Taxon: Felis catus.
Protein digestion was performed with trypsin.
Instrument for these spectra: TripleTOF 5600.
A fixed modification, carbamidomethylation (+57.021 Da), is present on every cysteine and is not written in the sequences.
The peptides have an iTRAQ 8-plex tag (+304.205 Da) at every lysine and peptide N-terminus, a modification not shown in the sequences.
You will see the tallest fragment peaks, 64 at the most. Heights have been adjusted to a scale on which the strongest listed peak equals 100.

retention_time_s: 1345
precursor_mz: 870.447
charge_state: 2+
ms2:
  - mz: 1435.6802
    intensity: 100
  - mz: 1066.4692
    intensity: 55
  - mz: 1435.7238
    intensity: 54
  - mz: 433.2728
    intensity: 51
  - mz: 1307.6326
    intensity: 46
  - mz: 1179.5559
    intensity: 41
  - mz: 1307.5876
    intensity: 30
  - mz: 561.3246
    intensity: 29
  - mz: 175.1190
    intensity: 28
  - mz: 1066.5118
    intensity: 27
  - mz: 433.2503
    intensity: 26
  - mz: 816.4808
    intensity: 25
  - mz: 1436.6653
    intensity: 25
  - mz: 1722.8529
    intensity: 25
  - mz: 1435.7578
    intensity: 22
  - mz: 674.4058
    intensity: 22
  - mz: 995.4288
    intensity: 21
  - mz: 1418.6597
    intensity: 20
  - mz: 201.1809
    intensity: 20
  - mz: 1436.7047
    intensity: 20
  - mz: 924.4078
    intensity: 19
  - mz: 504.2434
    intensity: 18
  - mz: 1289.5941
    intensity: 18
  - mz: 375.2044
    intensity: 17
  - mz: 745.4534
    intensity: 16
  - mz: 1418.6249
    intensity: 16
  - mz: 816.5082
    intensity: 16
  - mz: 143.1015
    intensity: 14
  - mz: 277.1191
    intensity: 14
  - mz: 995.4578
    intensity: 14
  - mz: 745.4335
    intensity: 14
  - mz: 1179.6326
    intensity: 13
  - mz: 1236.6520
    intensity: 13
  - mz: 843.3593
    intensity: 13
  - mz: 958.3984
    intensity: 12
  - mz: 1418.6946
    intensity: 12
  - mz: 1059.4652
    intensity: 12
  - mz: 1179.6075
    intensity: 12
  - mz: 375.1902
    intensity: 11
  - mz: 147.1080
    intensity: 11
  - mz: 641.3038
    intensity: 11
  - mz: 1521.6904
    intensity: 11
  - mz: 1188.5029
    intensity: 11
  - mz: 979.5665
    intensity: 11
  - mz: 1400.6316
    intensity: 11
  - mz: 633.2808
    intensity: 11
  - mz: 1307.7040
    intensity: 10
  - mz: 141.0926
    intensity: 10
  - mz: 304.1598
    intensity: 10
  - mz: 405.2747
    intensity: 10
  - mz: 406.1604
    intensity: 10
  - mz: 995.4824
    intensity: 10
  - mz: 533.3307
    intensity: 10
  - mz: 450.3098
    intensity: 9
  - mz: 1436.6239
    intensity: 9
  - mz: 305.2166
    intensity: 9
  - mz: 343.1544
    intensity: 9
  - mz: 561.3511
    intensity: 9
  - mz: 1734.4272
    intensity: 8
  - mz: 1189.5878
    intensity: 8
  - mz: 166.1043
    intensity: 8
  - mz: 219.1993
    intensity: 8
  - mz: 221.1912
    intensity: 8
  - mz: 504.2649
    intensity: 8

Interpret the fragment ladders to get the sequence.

The precursor ion at m/z 870.447 carries charge 2+, so its neutral mass is 1738.879 Da.

We read the y series from the C-terminus, starting from water plus a proton (19.018):
y1 175.1190: +156.1012 = R
y2 304.1598: +129.0408 = E
y3 375.2044: +71.0446 = A
y4 504.2434: +129.0390 = E
y5 633.2808: +129.0374 = E
y7 924.4078: +291.1270 = perhaps Q + Y (order unknown)
y8 995.4288: +71.0210 = A
y9 1066.4692: +71.0404 = A
y10 1179.5559: +113.0867 = L/I
y11 1307.6326: +128.0767 = Q
Subtract the last y ion from the whole peptide (MH+): 432.25 = Q with the terminal +304.21

From the N-terminus, the b series, with one proton (1.007) as its origin:
b1 433.2728: +432.2655 = Q with the terminal +304.21
b2 561.3246: +128.0518 = Q
b3 674.4058: +113.0812 = L/I
b4 745.4534: +71.0476 = A
b5 816.4808: +71.0274 = A
b? 1236.6520: +420.1712 = an unread stretch

Partial sequence: QQLAA{291.1270}EEAER. Read L as L or I.

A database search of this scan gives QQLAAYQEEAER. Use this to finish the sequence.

291.1270: YQ, 291.122 by calculation
Its calculated mass is 1738.879 Da, and the precursor gives 1738.879.

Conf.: 0.99
Peak annotations: y1 175.1190 | y2 304.1598 | y3 375.2044 | y4 504.2434 | y5 633.2808 | y7 924.4078 | y8 995.4288 | y9 1066.4692 | y10 1179.5559 | y11 1307.6326 | b1 433.2728 | b2 561.3246 | b3 674.4058 | b4 745.4534 | b5 816.4808 | b6 979.5665 | b8 1236.6520 | b10 1436.7047 | y11-H2O 1289.5941 | b10-H2O 1418.6946 | a1 405.2747 | a2 533.3307